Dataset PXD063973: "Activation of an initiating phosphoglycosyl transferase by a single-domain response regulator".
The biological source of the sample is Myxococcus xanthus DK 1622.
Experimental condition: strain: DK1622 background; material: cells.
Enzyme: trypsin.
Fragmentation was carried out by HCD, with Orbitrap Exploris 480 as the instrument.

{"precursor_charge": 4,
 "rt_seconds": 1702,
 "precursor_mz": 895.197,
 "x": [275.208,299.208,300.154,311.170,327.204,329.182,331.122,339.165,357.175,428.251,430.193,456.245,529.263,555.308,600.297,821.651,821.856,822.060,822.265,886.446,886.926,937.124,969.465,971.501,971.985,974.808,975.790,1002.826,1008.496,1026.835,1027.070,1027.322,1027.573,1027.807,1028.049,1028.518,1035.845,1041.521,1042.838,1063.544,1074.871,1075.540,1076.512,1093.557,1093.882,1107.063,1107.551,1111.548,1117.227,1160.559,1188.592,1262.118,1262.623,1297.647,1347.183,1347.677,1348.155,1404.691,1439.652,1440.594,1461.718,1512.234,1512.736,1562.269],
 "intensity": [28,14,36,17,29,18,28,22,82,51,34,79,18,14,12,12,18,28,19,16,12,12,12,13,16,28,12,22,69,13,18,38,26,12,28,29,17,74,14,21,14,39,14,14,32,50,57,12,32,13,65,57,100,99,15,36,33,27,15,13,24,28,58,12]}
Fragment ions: [(275.208, "y(2) +KK"), (1075.540, "y(10)"), (1063.544, "y(19)^2+"), (1107.063, "y(20)^2+ +S"), (1188.592, "y(21)^2+ +Y"), (1262.118, "y(22)^2+ +F"), (1297.647, "y(23)^2+ +A"), (1347.183, "y(24)^2+ +V"), (1404.691, "y(25)^2+ +D"), (1461.718, "y(26)^2+ +N"), (974.808, "y(26)^3+"), (1512.234, "y(27)^2+ +T"), (1008.496, "y(27)^3+"), (1041.521, "y(28)^3+ +V"), (1093.557, "y(30)^3+ +GV"), (1117.227, "y(31)^3+ +A"), (300.154, "b(3) +VEA"), (357.175, "b(4) +G"), (456.245, "b(5) +V"), (555.308, "b(6) +V"), (1076.512, "b(20)^2+"), (529.263, "y(10)-H2O^2+"), (339.165, "b(4)-H2O"), (1347.677, "b(13)-H2O"), (329.182, "a(4)"), (428.251, "a(5)"), (327.204, "int AGVV"), (430.193, "int VTND"), (1262.623, "y(22)^2+ 13C"), (1512.736, "y(27)^2+ 13C")]
Ranked matches:
- VEAGVVTNDVAFYSALEEEKHTIAQANAETDKK	near certain
Modifications: none
Formula: C155H245N41O56
Calculated mass: 3576.7584 Da
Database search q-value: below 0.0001
Organism: Myxococcus xanthus